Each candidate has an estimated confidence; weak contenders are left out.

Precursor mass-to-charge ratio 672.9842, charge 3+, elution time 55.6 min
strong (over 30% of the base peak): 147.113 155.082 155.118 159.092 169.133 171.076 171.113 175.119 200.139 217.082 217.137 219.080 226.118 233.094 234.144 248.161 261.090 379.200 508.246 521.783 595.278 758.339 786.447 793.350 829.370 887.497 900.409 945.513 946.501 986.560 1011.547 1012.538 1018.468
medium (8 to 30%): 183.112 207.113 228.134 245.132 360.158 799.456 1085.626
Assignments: y1 +K (147.11), y2 +T (248.16), y3 +M (379.20), y4 +E (508.25), y5 +S (595.28), y6 +Y (758.34), y7 +A (829.37), y8 +A (900.41), b6 (793.35), b9 +PGA (1018.47), internal PGA (226.12), internal GAV (228.13), imm(W) (159.09)
Interpretation: FKESDWPGAVAAYSEMTK, firm, 99%
Formula: C91H133N21O29S
Explained intensity: 35%
Cleavages seen: 10 of 17

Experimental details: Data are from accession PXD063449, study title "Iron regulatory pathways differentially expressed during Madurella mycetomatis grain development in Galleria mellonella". Sample origin: Madurella mycetomatis. Conditions of this sample: strain: MM55; material: mycelia; treatment: iron limitation; time: 7 days; medium: iron-deplete yeast nitrogen base with glucose and glutamine, pH 6.5; extract: SDS lysate, FASP tryptic digest. The digest was prepared with trypsin. These are HCD spectra acquired on Q Exactive.